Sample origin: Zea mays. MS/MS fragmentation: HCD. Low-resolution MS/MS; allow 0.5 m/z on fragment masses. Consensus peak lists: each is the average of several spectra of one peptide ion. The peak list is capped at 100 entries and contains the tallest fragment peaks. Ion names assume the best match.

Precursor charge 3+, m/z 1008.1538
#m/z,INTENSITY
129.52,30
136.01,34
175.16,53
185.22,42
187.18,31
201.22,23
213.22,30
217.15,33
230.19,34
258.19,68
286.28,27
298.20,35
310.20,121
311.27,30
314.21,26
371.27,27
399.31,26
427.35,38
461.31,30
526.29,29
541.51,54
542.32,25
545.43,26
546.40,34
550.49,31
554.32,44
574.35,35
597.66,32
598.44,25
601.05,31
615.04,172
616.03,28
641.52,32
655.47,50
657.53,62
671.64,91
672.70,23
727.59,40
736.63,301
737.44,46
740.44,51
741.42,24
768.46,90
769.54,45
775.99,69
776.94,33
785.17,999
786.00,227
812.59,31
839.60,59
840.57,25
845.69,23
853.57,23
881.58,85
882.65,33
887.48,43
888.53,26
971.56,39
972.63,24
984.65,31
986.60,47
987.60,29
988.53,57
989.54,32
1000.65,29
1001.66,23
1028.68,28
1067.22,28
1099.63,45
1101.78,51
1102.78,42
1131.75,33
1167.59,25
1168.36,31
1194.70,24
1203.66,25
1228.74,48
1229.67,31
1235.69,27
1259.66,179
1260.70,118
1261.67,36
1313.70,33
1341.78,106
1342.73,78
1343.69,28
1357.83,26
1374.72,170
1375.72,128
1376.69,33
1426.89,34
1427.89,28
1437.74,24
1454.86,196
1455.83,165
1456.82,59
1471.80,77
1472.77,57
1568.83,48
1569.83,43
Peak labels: {"y1": 175.16, "y4": 554.32, "y6": 740.44, "y7": 887.48, "y8": 988.53, "y9": 1101.78, "y11": 1259.66, "y12": 1374.72, "y13": 1471.80, "y13 2+": 736.63, "y14": 1568.83, "y14 2+": 785.17, "b4": 461.31, "b5": 574.35, "b9": 1099.63, "b10": 1228.74, "b10 2+": 615.04, "b11": 1341.78, "b11 2+": 671.64, "b12": 1454.86, "y2-H2O": 286.28, "y6 isotope": 741.42, "y7 isotope": 888.53, "y8 isotope": 989.54, "y9 isotope": 1102.78, "b10 isotope": 1229.67, "y11 isotope": 1260.70, "b11 isotope": 1342.73, "y12 isotope": 1375.72, "b12 isotope": 1455.83, "y13 isotope": 1472.77, "y14 isotope": 1569.83}
Call: FPSEIPYHQELIPPN(deam)GTLTFGEYSER [high, 98%]
Modified residues: deamidation on N15
Molecular formula: C139H200N32O44
Theoretical neutral mass: 3021.4396 Da
Bond coverage: 15 of 25